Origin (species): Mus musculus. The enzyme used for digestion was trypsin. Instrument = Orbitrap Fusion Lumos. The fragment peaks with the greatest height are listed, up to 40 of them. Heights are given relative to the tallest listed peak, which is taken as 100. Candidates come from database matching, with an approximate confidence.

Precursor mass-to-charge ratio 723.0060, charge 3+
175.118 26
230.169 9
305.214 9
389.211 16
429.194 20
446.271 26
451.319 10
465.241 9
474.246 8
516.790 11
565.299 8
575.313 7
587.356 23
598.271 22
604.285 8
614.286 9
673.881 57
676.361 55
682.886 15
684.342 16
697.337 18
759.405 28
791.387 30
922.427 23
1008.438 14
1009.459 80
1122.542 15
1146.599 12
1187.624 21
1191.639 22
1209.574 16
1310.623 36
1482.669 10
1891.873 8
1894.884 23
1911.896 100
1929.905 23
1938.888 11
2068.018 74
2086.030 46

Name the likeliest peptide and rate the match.
- [TMTpro]-RGS[Phospho]GDTSISMDTEASIR [high]

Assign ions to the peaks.
175.118 → y(1)
446.271 → y(4)
575.313 → y(5)
676.361 → y(6)
791.387 → y(7)
922.427 → y(8)
1009.459 → y(9)
1122.542 → y(10)
1209.574 → y(11)
1310.623 → y(12)
1482.669 → y(14)
429.194 → b(5)++
587.356 → b(3)-H3PO4
759.405 → b(5)-H3PO4
474.246 → b(7)-H3PO4++
614.286 → b(9)-H2O++
697.337 → b(11)-H3PO4++
305.214 → cleaved tag

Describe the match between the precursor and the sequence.
Using the theoretical m/z of 723.0056, one obtains an error of +0.6 ppm.

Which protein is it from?
Leucine-rich repeat flightless-interacting protein 1 (Lrrfip1, Q3UZ39), residues 86 to 102.